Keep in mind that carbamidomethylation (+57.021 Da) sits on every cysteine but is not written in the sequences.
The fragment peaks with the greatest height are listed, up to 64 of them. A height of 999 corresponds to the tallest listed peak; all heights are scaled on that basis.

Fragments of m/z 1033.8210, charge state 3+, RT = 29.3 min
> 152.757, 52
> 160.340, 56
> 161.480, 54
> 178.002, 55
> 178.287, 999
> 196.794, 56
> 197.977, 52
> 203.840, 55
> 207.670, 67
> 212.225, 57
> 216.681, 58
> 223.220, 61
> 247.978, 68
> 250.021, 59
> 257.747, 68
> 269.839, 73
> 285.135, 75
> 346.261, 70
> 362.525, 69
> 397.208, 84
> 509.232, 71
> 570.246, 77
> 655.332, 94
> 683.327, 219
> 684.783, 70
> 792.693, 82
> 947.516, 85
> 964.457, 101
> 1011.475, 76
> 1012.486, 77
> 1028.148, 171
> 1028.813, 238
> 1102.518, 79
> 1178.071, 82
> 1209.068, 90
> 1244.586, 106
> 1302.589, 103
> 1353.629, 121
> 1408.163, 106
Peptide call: FHNGNLPLHENGM[Oxidation]QIHAYNGDEVVYSK, probable, 90%
Modified residues: oxidation on M13
Molecular formula: C136H199N39O43S
Calculated mass: 3098.4305 Da
Matched intensity: 30%
Protein match: L-serine dehydratase 1 (sdaA, P16095)
Residues: 115-141
Taxon: Escherichia coli
Measured neutral mass: 3098.441 Da
Peak labels:
> 152.757, 52 (unassigned)
> 160.340, 56 (unassigned)
> 161.480, 54 (unassigned)
> 178.002, 55 (unassigned)
> 178.287, 999 (unassigned)
> 196.794, 56 (unassigned)
> 197.977, 52 (unassigned)
> 203.840, 55 (unassigned)
> 207.670, 67 (unassigned)
> 212.225, 57 (unassigned)
> 216.681, 58 (unassigned)
> 223.220, 61 (unassigned)
> 247.978, 68 (unassigned)
> 250.021, 59 (unassigned)
> 257.747, 68 (unassigned)
> 269.839, 73 (unassigned)
> 285.135, 75 (b2)
> 346.261, 70 (unassigned)
> 362.525, 69 (unassigned)
> 397.208, 84 (y3)
> 509.232, 71 (unassigned)
> 570.246, 77 (b5)
> 655.332, 94 (a6)
> 683.327, 219 (b6)
> 684.783, 70 (unassigned)
> 792.693, 82 (unassigned)
> 947.516, 85 (unassigned)
> 964.457, 101 (unassigned)
> 1011.475, 76 (unassigned)
> 1012.486, 77 (prec-CH4SO^3)
> 1028.148, 171 (prec-NH3^3)
> 1028.813, 238 (unassigned)
> 1102.518, 79 (b19^2)
> 1178.071, 82 (unassigned)
> 1209.068, 90 (y21^2)
> 1244.586, 106 (y11)
> 1302.589, 103 (b23^2)
> 1353.629, 121 (unassigned)
> 1408.163, 106 (y25^2)

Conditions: The biological source of the sample is Escherichia coli. Sample details: fraction: peptide SEC fraction 7. Proteins were subjected to digestion with trypsin. The measurements used Orbitrap Fusion Lumos as the mass spectrometer and HCD for fragmentation.